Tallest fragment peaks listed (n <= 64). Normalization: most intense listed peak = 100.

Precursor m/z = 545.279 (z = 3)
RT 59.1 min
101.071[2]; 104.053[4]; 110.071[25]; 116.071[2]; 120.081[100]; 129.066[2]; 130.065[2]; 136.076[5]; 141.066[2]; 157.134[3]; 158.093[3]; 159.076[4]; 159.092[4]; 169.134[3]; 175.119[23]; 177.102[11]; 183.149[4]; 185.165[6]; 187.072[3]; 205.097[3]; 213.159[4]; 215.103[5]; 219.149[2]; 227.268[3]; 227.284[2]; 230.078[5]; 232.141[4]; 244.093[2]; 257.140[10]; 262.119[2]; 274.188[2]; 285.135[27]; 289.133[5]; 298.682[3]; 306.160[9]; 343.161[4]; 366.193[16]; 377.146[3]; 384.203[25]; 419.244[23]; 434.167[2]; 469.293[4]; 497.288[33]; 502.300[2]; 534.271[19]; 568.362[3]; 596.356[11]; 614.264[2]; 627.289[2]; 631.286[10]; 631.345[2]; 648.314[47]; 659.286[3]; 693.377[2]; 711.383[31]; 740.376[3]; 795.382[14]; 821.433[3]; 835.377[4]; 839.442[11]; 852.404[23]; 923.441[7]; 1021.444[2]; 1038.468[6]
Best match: HFVLVDAGFNDLMR - 99%
Calculated monoisotopic mass: 1632.8082 Da
Share of listed intensity explained: 92%
Backbone bonds with an ion: 12 of 13
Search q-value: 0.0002
Peak identities:
120.081  Imm-F
648.314  y5
497.288  b4
711.383  b6
285.135  b2
384.203  b3
110.071  Imm-H
419.244  y3
175.119  y1
852.404  y7
534.271  y4
366.193  b3-H2O
795.382  y6
177.102  internal GF-CO
596.356  b5
839.442  b8
631.286  y5-NH3
257.140  a2
306.160  y2
923.441  y8
1038.468  y9
185.165  internal VL-CO
230.078  internal ND
215.103  internal VD
289.133  y2-NH3
159.076  internal DA-CO
104.053  Imm-M
469.293  a4
343.161  internal NDL
835.377  y7-NH3
213.159  internal VL
187.072  internal DA
568.362  a5
205.097  internal GF
821.433  b8-H2O
298.682  b5++
158.093  y1-NH3
740.376  y13-NH3++
377.146  internal FND
262.119  internal FN
244.093  internal DAG
101.071  internal AG-CO
1021.444  y9-NH3
434.167  internal GFND
129.066  internal AG
693.377  b6-H2O

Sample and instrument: Proteins were cut into peptides with trypsin. The data were collected using HCD fragmentation.